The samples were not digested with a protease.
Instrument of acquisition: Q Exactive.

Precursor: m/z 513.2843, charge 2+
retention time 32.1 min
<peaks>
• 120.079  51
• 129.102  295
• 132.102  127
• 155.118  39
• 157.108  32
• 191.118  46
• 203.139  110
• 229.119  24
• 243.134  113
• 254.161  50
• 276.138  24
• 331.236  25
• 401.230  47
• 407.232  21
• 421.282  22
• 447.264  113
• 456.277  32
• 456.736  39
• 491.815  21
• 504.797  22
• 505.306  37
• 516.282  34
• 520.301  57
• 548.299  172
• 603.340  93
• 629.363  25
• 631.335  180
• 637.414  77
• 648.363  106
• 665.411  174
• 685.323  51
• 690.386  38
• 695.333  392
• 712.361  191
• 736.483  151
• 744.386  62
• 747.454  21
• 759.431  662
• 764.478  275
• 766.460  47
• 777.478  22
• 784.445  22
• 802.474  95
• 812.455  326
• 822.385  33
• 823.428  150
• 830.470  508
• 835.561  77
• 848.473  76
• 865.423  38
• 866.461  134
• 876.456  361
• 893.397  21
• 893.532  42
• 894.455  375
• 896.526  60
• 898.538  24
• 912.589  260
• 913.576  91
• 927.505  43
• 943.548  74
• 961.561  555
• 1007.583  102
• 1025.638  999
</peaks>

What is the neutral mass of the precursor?
1024.554 Da, where the mass equals 2 times (m/z − 1.00728).

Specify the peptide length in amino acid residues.
The peptide is 8 residues long.

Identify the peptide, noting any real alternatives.
RPFFM(ox)KAL (confidence 0.99)

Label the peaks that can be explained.
120.079 (F immonium), 132.102 (y1), 203.139 (y2), 254.161 (b2), 331.236 (y3), 401.230 (b3), 520.301 (a4), 548.299 (b4), 631.335 (b5-CH4SO), 695.333 (b5), 759.431 (b6-CH4SO), 823.428 (b6), 830.470 (b7-CH4SO), 876.456 (b7-H2O)

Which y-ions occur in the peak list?
y1, y2 and y3.